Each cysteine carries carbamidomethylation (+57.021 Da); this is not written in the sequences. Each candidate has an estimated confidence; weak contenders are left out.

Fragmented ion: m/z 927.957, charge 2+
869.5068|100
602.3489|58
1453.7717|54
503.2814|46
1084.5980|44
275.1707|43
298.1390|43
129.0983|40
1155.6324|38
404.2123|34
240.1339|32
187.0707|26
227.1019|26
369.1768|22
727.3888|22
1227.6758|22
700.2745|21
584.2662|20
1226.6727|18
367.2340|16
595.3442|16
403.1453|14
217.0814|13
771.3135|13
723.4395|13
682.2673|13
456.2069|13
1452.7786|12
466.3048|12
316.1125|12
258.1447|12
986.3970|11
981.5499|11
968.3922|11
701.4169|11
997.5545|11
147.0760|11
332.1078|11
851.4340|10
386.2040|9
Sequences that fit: {"ADESPEAASQPAVVVEKQ": "99%"}
Modified residues: none; Formula: C78H127N21O31; Monoisotopic mass: 1853.9007 Da; Share of listed intensity explained: 79%; Bonds covered: 13 of 17; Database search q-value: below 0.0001; Protein: Uncharacterized protein (SMACR_06292, A0A8S8ZWH9); Location: 591-608; Measured neutral mass: 1853.899 Da; Cleavage: one end was not made by the enzyme; Residues the ladder does not order: A1-D2, P5-E6, S9-Q10, P11-A12
Ion assignments: 147.08 is y1+, 275.17 is y2+, 404.21 is y3+, 503.28 is y4+, 602.35 is y5+, 701.42 is y6+, 869.51 is y8+, 1084.60 is y10+, 1155.63 is y11+, 1226.67 is y12+, 187.07 is b2+, 316.11 is b3+, 403.15 is b4+, 700.27 is b7+, 771.31 is b8+, 986.40 is b10+, 258.14 is y2-NH3+, 386.20 is y3-H2O+, 682.27 is b7-H2O+, 968.39 is b10-H2O+, 217.08 is internal-ES, 227.10 is internal-PE, 298.14 is internal-PEA, 332.11 is internal-DES, 367.23 is internal-PAVV, 369.18 is internal-PEAA, 456.21 is internal-PEAAS, 466.30 is internal-PAVVV, 584.27 is internal-PEAASQ, 595.34 is internal-PAVVVE, 1227.68 is y12+ M+1

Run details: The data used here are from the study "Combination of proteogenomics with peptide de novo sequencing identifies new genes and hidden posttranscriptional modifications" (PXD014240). The sample was prepared from Sordaria macrospora. Sample conditions: strain: R19027 (wild type); genotype: wild type; genome: PRJNA391581; material: mycelium; time: 7 days; medium: BMM liquid medium; method: trypsin digestion, pH 8. Proteolytic enzyme: trypsin.